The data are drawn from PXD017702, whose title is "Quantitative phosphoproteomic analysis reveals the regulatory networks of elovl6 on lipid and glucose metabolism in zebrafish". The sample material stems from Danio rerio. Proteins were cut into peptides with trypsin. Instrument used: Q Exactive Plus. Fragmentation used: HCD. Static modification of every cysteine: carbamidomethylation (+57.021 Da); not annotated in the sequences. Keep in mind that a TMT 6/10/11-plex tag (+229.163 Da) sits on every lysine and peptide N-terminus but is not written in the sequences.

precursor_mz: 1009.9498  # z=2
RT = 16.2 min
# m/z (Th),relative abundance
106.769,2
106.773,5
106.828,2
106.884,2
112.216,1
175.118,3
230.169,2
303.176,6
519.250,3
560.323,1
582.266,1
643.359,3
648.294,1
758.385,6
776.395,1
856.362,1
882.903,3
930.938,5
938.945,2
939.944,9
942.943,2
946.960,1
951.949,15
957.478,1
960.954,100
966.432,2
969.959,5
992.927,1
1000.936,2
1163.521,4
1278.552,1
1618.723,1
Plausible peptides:
- SGSVT(ph)DTEREESEQR (80%)
- S(ph)GSVTDTEREESEQR (10%)
- SGS(ph)VTDTEREESEQR (5%)
The site of the modification is ambiguous.
Neutral mass: 2017.885 Da
Matched peaks, assuming the first: y1 at 175.118 | intact tag at 230.169 | y2 at 303.176 | y4 at 519.250 | b4 at 560.323 | y9^2 at 582.266 | b5-H3PO4 at 643.359 | y5 at 648.294 | b6-H3PO4 at 758.385 | b6 at 856.362 | precursor-H3PO4^2 at 960.954 | precursor-H2O^2 at 1000.936 | y9 at 1163.521 | y10 at 1278.552 | b13-H3PO4 at 1618.723